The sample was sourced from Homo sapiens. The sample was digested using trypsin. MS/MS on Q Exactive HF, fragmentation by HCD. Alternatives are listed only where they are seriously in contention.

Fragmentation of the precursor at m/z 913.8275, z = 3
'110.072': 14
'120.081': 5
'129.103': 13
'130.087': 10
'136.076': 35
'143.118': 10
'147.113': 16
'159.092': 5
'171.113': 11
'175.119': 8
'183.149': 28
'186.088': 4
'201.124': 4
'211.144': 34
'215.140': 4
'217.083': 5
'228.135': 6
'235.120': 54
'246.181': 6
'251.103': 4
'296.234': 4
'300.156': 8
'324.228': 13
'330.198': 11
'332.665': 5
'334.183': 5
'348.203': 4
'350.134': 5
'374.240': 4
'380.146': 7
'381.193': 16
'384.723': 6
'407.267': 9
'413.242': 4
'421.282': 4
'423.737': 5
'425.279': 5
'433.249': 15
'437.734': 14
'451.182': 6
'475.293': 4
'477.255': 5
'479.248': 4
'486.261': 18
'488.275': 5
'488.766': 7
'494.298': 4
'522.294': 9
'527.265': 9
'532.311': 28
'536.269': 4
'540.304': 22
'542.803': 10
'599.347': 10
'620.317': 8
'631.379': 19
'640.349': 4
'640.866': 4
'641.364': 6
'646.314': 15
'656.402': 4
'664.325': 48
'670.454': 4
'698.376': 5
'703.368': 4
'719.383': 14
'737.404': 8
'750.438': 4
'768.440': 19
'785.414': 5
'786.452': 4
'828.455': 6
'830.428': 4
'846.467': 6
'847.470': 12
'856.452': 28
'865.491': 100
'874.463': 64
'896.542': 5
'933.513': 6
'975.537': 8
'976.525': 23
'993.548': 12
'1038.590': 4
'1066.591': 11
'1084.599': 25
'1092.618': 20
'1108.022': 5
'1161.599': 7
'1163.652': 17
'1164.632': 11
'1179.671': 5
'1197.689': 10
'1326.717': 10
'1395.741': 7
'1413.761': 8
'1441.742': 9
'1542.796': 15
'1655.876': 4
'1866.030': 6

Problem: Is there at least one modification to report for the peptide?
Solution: Negative.

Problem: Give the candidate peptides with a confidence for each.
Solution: HPLMGQPLPLITDYAVQPHVGTGAVK (confident, 99%)

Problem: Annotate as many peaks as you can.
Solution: 147.11 is y1 +K, 246.18 is y2 +V, 374.24 is y4 +GA, 475.29 is y5 +T, 532.31 is y6 +G, 631.38 is y7 +V, 768.44 is y8 +H, 384.72 is y8²⁺, 865.49 is y9 +P, 433.25 is y9²⁺, 993.55 is y10 +Q, 1092.62 is y11 +V, 1163.65 is y12 +A, 1326.72 is y13 +Y, 1441.74 is y14 +D, 1542.80 is y15 +T, 1655.88 is y16 +I, 1866.03 is y18 +PL, 933.51 is y18²⁺, 1038.59 is y20²⁺ +PL, 235.12 is b2 +HP, 348.20 is b3 +L, 479.25 is b4 +M, 536.27 is b5 +G, 664.33 is b6 +Q, 332.67 is b6²⁺, 381.19 is b7²⁺ +P, 874.46 is b8 +L, 437.73 is b8²⁺, 486.26 is b9²⁺ +P, 1084.60 is b10 +L, 542.80 is b10²⁺, 1197.69 is b11 +I, 599.35 is b11²⁺, 1413.76 is b13 +TD, 129.10 is y1-H2O, 130.09 is y1-NH3, 975.54 is y10-H2O, 976.53 is y10-NH3, 488.28 is y10-H2O²⁺, 488.77 is y10-NH3²⁺, 330.20 is b3-H2O, 646.31 is b6-H2O, 856.45 is b8-H2O, 477.26 is b9-H2O²⁺, 1066.59 is b10-H2O, 1179.67 is b11-H2O, 640.87 is b12-H2O²⁺, 641.36 is b12-NH3²⁺, 1395.74 is b13-H2O, 698.38 is b13-H2O²⁺, 846.47 is a8, 143.12 is int(AV-CO), 171.11 is int(AV), 183.15 is int(PL-CO), 186.09 is int(GQ), 211.14 is int(PL), 215.14 is int(IT), 217.08 is int(TD), 228.14 is int(VQ), 324.23 is int(LPL), 350.13 is int(DYA), 380.15 is int(TDY), 421.28 is int(PLPL), 425.28 is int(PLIT), 451.18 is int(TDYA), 527.27 is int(PLMGQ), 540.30 is int(PLITD), 703.37 is int(PLITDY), 110.07 is imm. H, 136.08 is imm. Y

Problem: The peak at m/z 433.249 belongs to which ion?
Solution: What appears at m/z 433.249 is y9²⁺, namely the last 9 residues (PHVGTGAVK), charge 2+.

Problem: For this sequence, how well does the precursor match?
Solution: The expected m/z is 913.8265, making the error +1.1 ppm.

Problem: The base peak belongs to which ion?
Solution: The identity of the m/z 865.491 peak is y9: the last 9 residues (PHVGTGAVK), charge 1+.